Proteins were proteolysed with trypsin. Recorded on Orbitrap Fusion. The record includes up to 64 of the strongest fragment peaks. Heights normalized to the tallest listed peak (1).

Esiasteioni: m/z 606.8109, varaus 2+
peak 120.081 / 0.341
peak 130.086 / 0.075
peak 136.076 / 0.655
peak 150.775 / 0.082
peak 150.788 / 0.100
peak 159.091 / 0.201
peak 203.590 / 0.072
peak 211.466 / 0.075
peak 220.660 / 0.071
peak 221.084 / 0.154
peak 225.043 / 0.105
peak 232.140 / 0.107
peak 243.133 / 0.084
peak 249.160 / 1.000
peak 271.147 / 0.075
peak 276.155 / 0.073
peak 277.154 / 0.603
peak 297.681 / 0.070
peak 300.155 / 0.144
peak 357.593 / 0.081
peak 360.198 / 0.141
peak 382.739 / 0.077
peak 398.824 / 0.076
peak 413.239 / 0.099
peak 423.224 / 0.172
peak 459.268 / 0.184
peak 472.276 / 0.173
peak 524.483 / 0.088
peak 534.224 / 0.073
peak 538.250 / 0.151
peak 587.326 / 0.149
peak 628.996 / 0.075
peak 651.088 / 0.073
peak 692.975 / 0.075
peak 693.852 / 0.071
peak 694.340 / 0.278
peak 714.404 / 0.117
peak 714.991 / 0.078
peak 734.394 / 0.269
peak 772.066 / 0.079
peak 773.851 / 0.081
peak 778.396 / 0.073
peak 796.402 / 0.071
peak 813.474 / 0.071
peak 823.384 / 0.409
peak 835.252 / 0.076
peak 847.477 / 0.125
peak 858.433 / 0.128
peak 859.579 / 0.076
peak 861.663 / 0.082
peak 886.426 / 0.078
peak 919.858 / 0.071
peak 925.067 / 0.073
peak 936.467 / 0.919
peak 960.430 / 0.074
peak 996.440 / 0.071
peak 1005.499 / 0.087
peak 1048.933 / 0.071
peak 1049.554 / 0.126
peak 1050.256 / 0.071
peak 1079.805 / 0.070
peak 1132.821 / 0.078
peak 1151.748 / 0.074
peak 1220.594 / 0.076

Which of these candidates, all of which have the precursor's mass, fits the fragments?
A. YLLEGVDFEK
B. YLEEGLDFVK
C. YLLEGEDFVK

A (YLLEGVDFEK). Count the b and y ions that match: 8 for A, 3 for B and 5 for C.

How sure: 99%
Peak annotations: 276.155 is y_2 | 423.224 is y_3 | 538.250 is y_4 | 694.340 is y_6 | 823.384 is y_7 | 936.467 is y_8 | 1049.554 is y_9 | 277.154 is b_2 | 130.086 is y_1-17 | 249.160 is a_2 | 243.133 is int. LE | 300.155 is int. LEG | 413.239 is int. LLEG | 120.081 is imm(F) | 136.076 is imm(Y)